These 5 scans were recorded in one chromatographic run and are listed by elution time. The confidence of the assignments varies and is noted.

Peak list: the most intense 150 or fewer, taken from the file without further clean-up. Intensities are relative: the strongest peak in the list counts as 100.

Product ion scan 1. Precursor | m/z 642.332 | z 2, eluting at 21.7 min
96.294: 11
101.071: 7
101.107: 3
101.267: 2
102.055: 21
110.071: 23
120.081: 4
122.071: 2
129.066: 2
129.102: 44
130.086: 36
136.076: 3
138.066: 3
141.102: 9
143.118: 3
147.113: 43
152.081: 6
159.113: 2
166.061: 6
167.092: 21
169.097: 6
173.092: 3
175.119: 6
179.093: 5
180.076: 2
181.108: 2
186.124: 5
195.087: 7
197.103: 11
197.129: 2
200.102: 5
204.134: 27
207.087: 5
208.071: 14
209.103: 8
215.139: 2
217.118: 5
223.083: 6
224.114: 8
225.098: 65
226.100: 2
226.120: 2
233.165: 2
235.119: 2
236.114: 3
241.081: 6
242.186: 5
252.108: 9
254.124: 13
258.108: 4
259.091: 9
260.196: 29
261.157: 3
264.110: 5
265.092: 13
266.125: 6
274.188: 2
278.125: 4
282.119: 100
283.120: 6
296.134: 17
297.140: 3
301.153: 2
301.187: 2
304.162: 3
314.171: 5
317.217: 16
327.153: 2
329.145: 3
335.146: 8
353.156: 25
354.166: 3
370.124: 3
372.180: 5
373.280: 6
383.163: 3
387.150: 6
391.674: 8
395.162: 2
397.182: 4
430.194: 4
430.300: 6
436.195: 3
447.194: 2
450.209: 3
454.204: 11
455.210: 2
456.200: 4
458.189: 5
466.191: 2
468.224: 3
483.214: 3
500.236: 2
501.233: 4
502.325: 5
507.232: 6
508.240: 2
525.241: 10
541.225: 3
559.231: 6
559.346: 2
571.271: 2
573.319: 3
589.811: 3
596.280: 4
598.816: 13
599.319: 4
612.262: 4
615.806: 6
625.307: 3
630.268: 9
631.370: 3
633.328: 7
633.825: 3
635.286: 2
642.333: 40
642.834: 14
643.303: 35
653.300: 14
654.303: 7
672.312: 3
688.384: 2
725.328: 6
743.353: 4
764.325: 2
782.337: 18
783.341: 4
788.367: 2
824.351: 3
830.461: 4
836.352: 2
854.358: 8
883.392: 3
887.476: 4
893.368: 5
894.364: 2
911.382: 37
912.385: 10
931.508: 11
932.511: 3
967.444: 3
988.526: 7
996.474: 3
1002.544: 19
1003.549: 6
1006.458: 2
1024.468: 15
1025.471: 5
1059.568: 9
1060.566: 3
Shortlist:
1) SH[Carbamidomethyl]ATAQEEILK (60%)
2) [Carbamidomethyl]-SHATAQEEILK (10%)
Fragment annotation (top candidate):
282.119: b2
129.102: y1-H2O
147.113: y1
642.333: precursor^2+
911.382: b8
130.086: y1-NH3
260.196: y2
353.156: b3
110.071: imm. H
102.055: imm. E
1002.544: y9
782.337: b7
1024.468: b9
642.834: precursor^2+ iso1
653.300: b6
254.124: a2
598.816: y10^2+
454.204: b4
931.508: y8
912.385: b8 iso1
525.241: b5
259.091: EE internal
391.674: b7^2+
335.146: b3-H2O
633.328: precursor-H2O^2+
654.303: b6 iso1
101.071: imm. Q
241.081: EE-H2O internal
507.232: b5-H2O
373.280: y3
283.120: b2 iso1
1003.549: y9 iso1
387.150: QEE internal
266.125: H[Carbamidomethyl]A internal
242.186: y2-H2O
264.110: b2-H2O
1025.471: b9 iso1
893.368: b8-H2O
502.325: y4
458.189: AQEE internal
200.102: AQ internal
830.461: y7
258.108: QE internal
783.341: b7 iso1
456.200: b8^2+
430.194: TAQE internal
599.319: y10^2+ iso1
329.145: AQE internal
589.811: y10-H2O^2+
173.092: AT internal
101.107: imm. K
625.307: a6
436.195: b4-H2O
996.474: a9
383.163: b7-NH3^2+
631.370: y5
932.511: y8 iso1
633.825: precursor-H2O^2+ iso1
883.392: a8
1006.458: b9-H2O
764.325: b7-H2O
635.286: b6-H2O
508.240: b5-H2O iso1
894.364: b8-H2O iso1
455.210: b4 iso1
500.236: QEEI internal
327.153: b6^2+
447.194: b8-H2O^2+

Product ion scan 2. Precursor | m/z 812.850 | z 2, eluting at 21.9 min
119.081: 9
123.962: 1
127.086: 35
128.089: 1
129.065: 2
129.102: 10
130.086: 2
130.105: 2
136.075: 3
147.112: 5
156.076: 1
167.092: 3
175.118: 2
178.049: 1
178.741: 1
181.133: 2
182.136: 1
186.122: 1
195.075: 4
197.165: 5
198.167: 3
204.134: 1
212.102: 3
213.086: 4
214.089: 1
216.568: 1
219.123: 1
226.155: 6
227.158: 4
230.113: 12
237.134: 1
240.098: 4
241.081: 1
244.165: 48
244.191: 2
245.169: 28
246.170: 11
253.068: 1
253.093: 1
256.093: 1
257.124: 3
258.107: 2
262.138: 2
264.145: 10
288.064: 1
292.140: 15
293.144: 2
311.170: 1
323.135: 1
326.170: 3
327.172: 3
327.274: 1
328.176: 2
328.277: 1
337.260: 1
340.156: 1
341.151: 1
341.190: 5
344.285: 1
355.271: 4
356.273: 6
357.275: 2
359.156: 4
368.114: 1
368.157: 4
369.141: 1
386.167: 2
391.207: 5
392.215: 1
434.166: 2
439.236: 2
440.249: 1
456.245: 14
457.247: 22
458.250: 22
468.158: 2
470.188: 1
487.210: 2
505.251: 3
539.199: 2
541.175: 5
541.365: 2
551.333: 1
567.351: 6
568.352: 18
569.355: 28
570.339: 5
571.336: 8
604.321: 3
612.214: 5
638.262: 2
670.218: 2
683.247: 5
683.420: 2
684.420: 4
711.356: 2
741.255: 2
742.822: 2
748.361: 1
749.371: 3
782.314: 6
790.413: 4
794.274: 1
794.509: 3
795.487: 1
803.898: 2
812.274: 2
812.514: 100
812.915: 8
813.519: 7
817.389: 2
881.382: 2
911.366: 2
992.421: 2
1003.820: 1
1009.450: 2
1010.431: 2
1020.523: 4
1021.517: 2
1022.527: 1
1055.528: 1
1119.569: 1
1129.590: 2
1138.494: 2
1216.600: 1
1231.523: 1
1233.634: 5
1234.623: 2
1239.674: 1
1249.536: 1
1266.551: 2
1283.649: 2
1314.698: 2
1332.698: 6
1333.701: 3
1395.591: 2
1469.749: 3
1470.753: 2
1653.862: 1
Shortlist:
1) TQEQQVVAAC[Glutathione]DK (40%)
Fragment annotation:
230.113: b2
129.102: y1-H2O
147.112: y1
359.156: b3
213.086: b2-NH3
212.102: b2-H2O
911.366: y6
741.255: y4
1395.591: y10
1266.551: y9
130.086: y1-NH3
1010.431: y7
992.421: y7-H2O
1138.494: y8
262.138: y2
130.105: y1-H2O iso1
670.218: y3
487.210: b4
470.188: b4-NH3
794.274: y5-H2O
1249.536: y9-NH3
341.151: b3-H2O
214.089: b2-NH3 iso1

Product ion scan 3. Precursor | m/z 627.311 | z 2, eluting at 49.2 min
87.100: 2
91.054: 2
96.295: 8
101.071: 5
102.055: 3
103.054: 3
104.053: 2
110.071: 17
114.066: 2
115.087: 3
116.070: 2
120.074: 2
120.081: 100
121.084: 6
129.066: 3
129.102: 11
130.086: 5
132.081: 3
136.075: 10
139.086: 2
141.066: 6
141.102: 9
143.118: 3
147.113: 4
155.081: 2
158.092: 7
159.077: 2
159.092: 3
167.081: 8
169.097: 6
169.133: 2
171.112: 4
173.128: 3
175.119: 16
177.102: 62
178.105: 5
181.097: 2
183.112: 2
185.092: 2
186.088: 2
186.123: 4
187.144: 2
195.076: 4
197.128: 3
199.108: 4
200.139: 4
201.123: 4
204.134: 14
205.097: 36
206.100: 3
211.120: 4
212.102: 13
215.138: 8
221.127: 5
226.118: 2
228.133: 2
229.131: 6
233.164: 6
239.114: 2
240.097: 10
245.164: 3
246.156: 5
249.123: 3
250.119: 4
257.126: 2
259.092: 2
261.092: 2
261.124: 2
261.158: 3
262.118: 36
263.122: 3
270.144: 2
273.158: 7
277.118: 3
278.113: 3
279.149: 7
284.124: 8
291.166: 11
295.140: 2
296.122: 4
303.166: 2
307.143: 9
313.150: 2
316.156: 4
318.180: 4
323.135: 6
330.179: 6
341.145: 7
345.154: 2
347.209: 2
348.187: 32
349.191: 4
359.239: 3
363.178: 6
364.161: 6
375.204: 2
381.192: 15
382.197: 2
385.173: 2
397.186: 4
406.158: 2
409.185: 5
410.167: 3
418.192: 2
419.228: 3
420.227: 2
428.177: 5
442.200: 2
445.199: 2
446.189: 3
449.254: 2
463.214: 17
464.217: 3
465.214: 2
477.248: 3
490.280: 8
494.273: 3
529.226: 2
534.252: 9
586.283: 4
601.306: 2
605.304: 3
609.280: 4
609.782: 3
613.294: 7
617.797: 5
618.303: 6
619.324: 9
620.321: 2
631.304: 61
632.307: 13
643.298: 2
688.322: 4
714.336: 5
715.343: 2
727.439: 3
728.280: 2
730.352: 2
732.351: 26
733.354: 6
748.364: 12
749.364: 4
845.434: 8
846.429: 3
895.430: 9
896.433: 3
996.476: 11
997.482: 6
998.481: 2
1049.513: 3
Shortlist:
1) GFGFITPADGSK[Carbamidomethyl] (60%)
Fragment annotation:
120.081: imm. F
177.102: a2
631.304: y6
262.118: b3
205.097: b2
348.187: y3
732.351: y7
463.214: y4
381.192: a4
204.134: y1
632.307: y6 iso1
291.166: y2
534.252: y5
141.102: PA-CO internal
284.124: PAD internal
215.138: IT internal
845.434: y8
613.294: y6-H2O
341.145: PADG internal
273.158: y2-H2O
733.354: y7 iso1
330.179: y3-H2O
121.084: imm. F iso1
233.164: FI-CO internal
618.303: precursor-H2O^2+
169.097: PA internal
428.177: PADGS internal
178.105: a2 iso1
409.185: b4
714.336: y7-H2O
171.112: TP-CO internal
186.123: y1-H2O
349.191: y3 iso1
316.156: y6^2+
199.108: TP internal
318.180: GFI internal
464.217: y4 iso1
263.122: b3 iso1
419.228: GFIT internal
197.128: IT-H2O internal
206.100: b2 iso1
261.158: FI internal
605.304: b6-H2O
446.189: y4-NH3
445.199: y4-H2O
270.144: TPA internal
187.144: IT-CO internal
385.173: TPAD internal
382.197: a4 iso1
181.097: TP-H2O internal
715.343: y7-H2O iso1

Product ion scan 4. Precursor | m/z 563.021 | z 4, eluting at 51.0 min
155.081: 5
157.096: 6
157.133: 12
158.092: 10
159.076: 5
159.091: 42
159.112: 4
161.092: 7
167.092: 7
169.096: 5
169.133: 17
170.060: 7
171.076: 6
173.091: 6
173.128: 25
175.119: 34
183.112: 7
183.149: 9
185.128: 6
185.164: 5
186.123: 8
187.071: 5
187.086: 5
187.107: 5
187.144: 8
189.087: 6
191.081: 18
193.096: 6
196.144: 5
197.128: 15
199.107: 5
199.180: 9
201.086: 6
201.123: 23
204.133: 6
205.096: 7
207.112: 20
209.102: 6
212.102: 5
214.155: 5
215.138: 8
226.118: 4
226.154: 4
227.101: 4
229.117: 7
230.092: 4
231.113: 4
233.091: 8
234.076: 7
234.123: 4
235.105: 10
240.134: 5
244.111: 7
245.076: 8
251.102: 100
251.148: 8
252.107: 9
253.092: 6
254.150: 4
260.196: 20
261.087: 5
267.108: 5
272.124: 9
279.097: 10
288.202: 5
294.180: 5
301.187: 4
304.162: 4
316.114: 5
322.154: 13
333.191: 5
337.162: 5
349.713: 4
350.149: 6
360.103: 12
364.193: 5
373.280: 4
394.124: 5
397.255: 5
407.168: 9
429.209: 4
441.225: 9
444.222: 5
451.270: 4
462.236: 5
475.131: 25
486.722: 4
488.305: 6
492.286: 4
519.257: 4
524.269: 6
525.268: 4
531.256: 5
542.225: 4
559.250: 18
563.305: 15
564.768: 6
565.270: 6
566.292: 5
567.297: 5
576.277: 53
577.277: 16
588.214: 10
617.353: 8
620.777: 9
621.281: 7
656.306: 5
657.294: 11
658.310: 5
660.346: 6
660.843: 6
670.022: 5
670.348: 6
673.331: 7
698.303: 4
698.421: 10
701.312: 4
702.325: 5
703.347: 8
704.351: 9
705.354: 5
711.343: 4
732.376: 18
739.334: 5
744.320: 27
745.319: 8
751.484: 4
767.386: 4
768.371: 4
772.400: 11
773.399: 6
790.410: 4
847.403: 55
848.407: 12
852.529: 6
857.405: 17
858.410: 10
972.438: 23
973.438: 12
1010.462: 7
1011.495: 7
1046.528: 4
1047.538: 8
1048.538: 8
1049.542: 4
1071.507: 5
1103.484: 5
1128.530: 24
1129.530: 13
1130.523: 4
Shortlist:
1) [Carbamidomethyl]-KFENPVYWGVDLSSEHER (85%)
Fragment annotation:
576.277: b4
159.091: imm. W
175.119: y1
744.320: y6
1128.530: y10
972.438: y8
559.250: b4-NH3
857.405: y7
577.277: b4 iso1
1129.530: y10 iso1
973.438: y8 iso1
772.400: b6
657.294: y5
858.410: y7 iso1
158.092: y1-NH3
272.124: GVD internal
407.168: YWG internal
441.225: y3
186.123: b1
745.319: y6 iso1
673.331: b5
564.768: y10^2+
773.399: b6 iso1
565.270: y10^2+ iso1
462.236: b3
739.334: y12^2+
1071.507: y9
656.306: b5-NH3
444.222: b3-H2O
333.191: b2
429.209: y7^2+
486.722: y8^2+
304.162: y2

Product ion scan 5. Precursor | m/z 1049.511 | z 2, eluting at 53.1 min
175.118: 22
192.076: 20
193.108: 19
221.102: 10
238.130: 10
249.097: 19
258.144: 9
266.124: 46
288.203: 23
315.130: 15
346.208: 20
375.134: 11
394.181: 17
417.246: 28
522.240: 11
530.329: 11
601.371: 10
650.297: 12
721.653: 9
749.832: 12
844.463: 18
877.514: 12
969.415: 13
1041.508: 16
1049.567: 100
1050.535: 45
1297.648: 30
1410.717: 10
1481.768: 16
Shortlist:
1) AH[Carbamidomethyl]QQQFDGWVNEALAAQK (40%)
2) [Carbamidomethyl]-AHQQQFDGWVNEALAAQK (30%)
Fragment annotation (top candidate):
266.124: b2
417.246: y4
346.208: y3
844.463: y8
394.181: b3
315.130: NEA internal
969.415: b8
650.297: b5
522.240: b4
530.329: y5
238.130: a2
601.371: y6
258.144: y2-NH3

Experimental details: Source organism: Escherichia coli. The proteins underwent trypsin digestion. Acquired on Q Exactive with HCD.